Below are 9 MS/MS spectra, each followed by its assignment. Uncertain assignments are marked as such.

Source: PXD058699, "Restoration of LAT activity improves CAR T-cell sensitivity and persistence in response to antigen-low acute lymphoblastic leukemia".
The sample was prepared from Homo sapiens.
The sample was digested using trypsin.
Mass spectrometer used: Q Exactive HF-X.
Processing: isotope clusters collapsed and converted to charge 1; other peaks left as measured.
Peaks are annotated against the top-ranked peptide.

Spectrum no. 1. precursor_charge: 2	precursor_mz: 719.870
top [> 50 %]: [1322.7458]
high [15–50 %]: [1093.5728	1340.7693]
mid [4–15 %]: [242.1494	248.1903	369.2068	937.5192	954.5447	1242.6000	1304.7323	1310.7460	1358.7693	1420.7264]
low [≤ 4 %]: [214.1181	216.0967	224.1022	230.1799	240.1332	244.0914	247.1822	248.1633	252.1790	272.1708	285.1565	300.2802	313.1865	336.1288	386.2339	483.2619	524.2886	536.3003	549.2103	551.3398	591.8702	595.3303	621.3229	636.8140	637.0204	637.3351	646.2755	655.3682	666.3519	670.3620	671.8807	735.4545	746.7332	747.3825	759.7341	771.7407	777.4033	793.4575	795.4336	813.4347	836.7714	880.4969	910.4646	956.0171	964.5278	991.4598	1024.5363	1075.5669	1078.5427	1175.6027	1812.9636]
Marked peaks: y2+ +PK[+4.0251] 248.1903, y6+ 646.2755, b4+ 551.3398, b6+ +EL 793.4575, b7+ +S 880.4969, b8+ +G 937.5192, y2-H2O+ 230.1799, b10-H3PO4+ 1093.5728
Interpretation: R[+6.0201]FIQELSGSS[+79.9663]PK[+4.0251] (prob. 98%)
PTMs: a heavy SILAC label on R1, phosphorylation on S10 and a SILAC label on K12; Molecular formula: C53[13C]6H94[2H]4N17O22P; Matched intensity: 16%; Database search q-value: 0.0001; Precursor neutral mass: 1437.725 Da

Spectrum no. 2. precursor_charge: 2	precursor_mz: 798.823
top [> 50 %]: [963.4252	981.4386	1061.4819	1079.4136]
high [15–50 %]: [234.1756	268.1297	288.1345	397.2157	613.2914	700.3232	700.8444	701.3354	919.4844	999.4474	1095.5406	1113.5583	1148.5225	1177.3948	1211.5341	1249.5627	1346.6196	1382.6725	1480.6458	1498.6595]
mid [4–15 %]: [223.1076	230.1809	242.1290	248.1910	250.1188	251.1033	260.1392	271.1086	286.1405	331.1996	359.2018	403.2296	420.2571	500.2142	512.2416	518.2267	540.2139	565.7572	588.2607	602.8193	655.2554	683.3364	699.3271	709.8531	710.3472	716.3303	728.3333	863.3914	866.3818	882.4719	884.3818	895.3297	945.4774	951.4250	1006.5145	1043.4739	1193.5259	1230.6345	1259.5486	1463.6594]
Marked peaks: y3+ +SER[+6.0201] 397.2157, y4+ +D 512.2416, y9+ 1177.3948, y10++ +K[+4.0251] 655.2554, b2+ +WT 288.1345, b3+ +K[+4.0251] 420.2571, y6-H3PO4+ 728.3333, y7-H3PO4+ 895.3297, y9-H3PO4+ 1079.4136, y9-H3PO4++ 540.2139, y10-H3PO4+ 1211.5341, b3-NH3+ 403.2296, a2+ 260.1392
Interpretation: WTK[+4.0251]PSS[+79.9663]FS[+79.9663]DSER[+6.0201] (prob. 55%) / WTK[+4.0251]PS[+79.9663]SFS[+79.9663]DSER[+6.0201] (prob. 20%)
These differ only in where the modification sits.
Precursor neutral mass: 1595.631 Da

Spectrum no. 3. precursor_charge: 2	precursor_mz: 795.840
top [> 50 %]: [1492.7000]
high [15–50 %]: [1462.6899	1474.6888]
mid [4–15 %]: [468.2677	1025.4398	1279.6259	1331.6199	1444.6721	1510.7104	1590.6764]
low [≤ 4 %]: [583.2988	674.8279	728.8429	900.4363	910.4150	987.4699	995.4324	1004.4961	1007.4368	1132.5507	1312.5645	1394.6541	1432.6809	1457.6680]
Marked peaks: y3+ +TWR[+6.0201] 468.2677, y4+ +D 583.2988, y8+ 1004.4961, y9+ +Q 1132.5507, y10+ +F 1279.6259, y7-NH3+ 900.4363, y8-NH3+ 987.4699, y11-H3PO4++ 674.8279, b9-H3PO4+ 910.4150, b10-H3PO4+ 1025.4398, b12-H3PO4+ 1312.5645, precursor+ 1590.6764
Interpretation: GSS[+79.9663]FQSGR[+6.0201]DDTWR[+6.0201] (prob. 95%)
PTMs: phosphorylation on S3, a heavy SILAC label on R8 and a heavy SILAC label on R13; Molecular formula: C50[13C]12H92N21O26P; Matched intensity: 18%; Precursor neutral mass: 1589.665 Da

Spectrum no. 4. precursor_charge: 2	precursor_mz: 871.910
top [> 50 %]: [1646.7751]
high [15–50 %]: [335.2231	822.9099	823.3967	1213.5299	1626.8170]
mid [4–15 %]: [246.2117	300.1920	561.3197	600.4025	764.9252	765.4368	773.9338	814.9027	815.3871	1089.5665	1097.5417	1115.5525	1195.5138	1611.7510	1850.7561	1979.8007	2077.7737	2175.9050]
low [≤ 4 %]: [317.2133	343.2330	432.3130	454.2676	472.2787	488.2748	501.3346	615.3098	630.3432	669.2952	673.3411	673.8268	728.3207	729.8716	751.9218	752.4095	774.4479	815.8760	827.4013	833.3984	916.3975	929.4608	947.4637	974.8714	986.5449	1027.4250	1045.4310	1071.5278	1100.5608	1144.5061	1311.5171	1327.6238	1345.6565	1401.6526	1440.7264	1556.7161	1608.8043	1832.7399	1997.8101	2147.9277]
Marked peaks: y3+ +PSK[+4.0251] 335.2231, y5+ +PE 561.3197, y6+ +S[+79.9663] 728.3207, y8+ +ST 916.3975, y9+ +E 1045.4310, y10+ +V 1144.5061, y11+ +S[+79.9663] 1311.5171, y13+ +LK[+4.0251] 1556.7161, b3+ +SVL 300.1920, b4+ +K[+4.0251] 432.3130, y3-H2O+ 317.2133, y6-H3PO4+ 630.3432, y9-H3PO4+ 947.4637, y9-H2O+ 1027.4250, y11-H3PO4+ 1213.5299, y12-H3PO4+ 1345.6565, y13-H3PO4++ 729.8716, b5-H3PO4+ 501.3346, b6-H3PO4+ 600.4025
Interpretation: SVLK[+4.0251]S[+79.9663]VESTS[+79.9663]PEPSK[+4.0251] (prob. 98%)
PTMs: a SILAC label on K4, phosphorylation on S5, phosphorylation on S10 and a SILAC label on K15; Molecular formula: C67H109[2H]8N17O32P2; Matched intensity: 23%; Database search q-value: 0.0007; Precursor neutral mass: 1741.805 Da

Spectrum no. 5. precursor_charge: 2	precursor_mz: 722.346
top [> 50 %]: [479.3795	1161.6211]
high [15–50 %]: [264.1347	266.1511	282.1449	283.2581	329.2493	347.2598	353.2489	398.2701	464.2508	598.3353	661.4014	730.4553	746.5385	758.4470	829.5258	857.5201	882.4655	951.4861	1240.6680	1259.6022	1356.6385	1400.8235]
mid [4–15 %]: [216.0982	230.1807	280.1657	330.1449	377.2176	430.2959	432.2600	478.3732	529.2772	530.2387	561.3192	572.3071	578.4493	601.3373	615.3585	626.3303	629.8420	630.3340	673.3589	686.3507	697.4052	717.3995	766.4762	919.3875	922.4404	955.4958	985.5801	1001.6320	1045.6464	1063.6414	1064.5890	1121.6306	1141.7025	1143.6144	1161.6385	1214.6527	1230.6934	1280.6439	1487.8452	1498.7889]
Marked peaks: y3+ +PVK[+4.0251] 347.2598, y6+ +GTT[+79.9663] 686.3507, y8+ +PV 882.4655, y11+ +PLS[+79.9663] 1259.6022, b3+ +SPP 282.1449, y3-H2O+ 329.2493, y4-H3PO4+ 430.2959, y9-H3PO4+ 951.4861, y11-H3PO4+ 1161.6211, y12-H3PO4++ 629.8420, b3-H2O+ 264.1347, b4-H2O+ 377.2176, b5-H3PO4+ 464.2508, b8-H3PO4+ 717.3995, precursor-H3PO4++ 673.3589
Interpretation: SPPLS[+79.9663]PVGTT[+79.9663]PVK[+4.0251] (prob. 90%) / SPPLS[+79.9663]PVGT[+79.9663]TPVK[+4.0251] (prob. 5%)
These differ only in where the modification sits.
PTMs: phosphorylation on S5, phosphorylation on T10 and a SILAC label on K13; Molecular formula: C58H96[2H]4N14O24P2; Matched intensity: 27%; Precursor neutral mass: 1442.677 Da

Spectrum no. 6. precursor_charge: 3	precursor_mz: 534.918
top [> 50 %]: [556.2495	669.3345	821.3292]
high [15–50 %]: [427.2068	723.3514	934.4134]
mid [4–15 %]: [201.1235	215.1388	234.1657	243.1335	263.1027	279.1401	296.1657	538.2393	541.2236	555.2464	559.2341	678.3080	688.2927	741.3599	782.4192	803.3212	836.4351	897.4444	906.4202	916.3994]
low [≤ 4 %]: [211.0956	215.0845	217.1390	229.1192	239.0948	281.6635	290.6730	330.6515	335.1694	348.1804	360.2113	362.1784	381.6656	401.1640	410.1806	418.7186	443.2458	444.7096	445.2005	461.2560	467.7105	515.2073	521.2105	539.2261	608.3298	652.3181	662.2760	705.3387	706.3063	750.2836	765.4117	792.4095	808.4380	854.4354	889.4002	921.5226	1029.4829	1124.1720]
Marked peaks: y2+ +DR[+6.0201] 296.1657, y3+ +M 427.2068, y4+ +E 556.2495, y5+ +L 669.3345, y5++ 335.1694, y6+ +L 782.4192, y7+ +D 897.4444, b2+ +AR[+6.0201] 234.1657, b3+ +S[+79.9663] 401.1640, b5+ +GT 559.2341, b6+ +F 706.3063, b7+ +D 821.3292, b8+ +L 934.4134, b8++ 467.7105, y2-NH3+ 279.1401, y3-NH3+ 410.1806, y4-H2O+ 538.2393, y4-NH3+ 539.2261, b2-NH3+ 217.1390, b4-H3PO4+ 360.2113, b5-H3PO4+ 461.2560, b5-H2O+ 541.2236, b6-H3PO4+ 608.3298, b6-H2O+ 688.2927, b7-H3PO4+ 723.3514, b7-H2O+ 803.3212, b7-H3PO4++ 362.1784, b8-H3PO4+ 836.4351, b8-H2O+ 916.3994, b8-H3PO4++ 418.7186, b9-H2O+ 1029.4829, a6+ 678.3080, a8+ 906.4202, internal DL-CO 201.1235, internal LE-CO 215.1388, internal DL 229.1192, internal LE 243.1335, internal FD 263.1027
Interpretation: AR[+6.0201]S[+79.9663]GTFDLLEMDR[+6.0201] (prob. 99%)
PTMs: a heavy SILAC label on R2, phosphorylation on S3 and a heavy SILAC label on R13; Molecular formula: C51[13C]12H104N19O25PS; Matched intensity: 89%; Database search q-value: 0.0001; Precursor neutral mass: 1601.732 Da

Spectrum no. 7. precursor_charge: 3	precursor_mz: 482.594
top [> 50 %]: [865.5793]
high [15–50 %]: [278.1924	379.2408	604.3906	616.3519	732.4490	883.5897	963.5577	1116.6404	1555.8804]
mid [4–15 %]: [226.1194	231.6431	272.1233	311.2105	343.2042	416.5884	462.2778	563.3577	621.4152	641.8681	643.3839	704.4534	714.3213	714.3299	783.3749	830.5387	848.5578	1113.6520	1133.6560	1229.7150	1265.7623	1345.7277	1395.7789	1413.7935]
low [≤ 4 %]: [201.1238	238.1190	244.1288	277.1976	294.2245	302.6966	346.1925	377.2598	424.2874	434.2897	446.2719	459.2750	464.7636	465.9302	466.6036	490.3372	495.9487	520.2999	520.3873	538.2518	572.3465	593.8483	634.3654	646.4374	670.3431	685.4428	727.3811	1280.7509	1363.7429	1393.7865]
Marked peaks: y3+ +PTR[+6.0201] 379.2408, y6+ +PGT[+79.9663] 714.3299, b3+ +TLR[+6.0201] 377.2598, b4+ +L 490.3372, b5+ +N 604.3906, b5++ 302.6966, b6+ +Q 732.4490, y4-H3PO4+ 462.2778, y4-H3PO4++ 231.6431, y6-H3PO4+ 616.3519, y10-H3PO4+ 1133.6560, a6+ 704.4534
Interpretation: TLR[+6.0201]LNQPGT[+79.9663]PTR[+6.0201] (prob. 98%)
PTMs: a heavy SILAC label on R3, phosphorylation on T9 and a heavy SILAC label on R12; Molecular formula: C45[13C]12H101N20O21P; Matched intensity: 23%; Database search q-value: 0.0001; Precursor neutral mass: 1444.760 Da

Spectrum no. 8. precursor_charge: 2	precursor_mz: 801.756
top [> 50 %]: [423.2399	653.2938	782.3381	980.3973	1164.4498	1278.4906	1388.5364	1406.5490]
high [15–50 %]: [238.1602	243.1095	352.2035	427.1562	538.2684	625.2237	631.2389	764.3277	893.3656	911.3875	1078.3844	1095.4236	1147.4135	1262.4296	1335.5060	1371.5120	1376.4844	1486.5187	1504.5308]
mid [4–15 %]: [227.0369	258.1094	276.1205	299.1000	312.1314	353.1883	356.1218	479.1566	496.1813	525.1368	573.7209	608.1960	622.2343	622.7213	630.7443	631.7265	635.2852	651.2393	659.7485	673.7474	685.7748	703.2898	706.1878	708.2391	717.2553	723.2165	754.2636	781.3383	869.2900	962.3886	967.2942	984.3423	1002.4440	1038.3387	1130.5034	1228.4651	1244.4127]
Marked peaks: y2+ +GR[+6.0201] 238.1602, y3+ +N 352.2035, y4+ +A 423.2399, y5+ +D 538.2684, y6+ +D 653.2938, y7+ +E 782.3381, y8+ +E 911.3875, y9+ +S[+79.9663] 1078.3844, b3+ +AGN 243.1095, b5+ +S[+79.9663]D 525.1368, y6-H2O+ 635.2852, y7-H2O+ 764.3277, y8-H2O+ 893.3656, y9-H3PO4+ 980.3973, y10-H3PO4+ 1095.4236, y11-H3PO4+ 1262.4296, y11-H3PO4++ 631.7265, y12-H3PO4+ 1376.4844, y13-H3PO4++ 717.2553, b4-H3PO4+ 312.1314, b5-H3PO4+ 427.1562
Interpretation: AGNS[+79.9663]DS[+79.9663]EEDDANGR[+6.0201] (prob. 99%)
PTMs: phosphorylation on S4, phosphorylation on S6 and a heavy SILAC label on R14; Molecular formula: C46[13C]6H83N19O35P2; Matched intensity: 47%; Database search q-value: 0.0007; Precursor neutral mass: 1601.497 Da

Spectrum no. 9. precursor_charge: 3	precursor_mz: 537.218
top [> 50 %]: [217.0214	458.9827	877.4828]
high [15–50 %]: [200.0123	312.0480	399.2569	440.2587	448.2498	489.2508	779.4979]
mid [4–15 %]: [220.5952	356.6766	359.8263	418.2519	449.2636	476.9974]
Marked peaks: no ion series assigned
Interpretation: none found
Precursor neutral mass: 1608.632 Da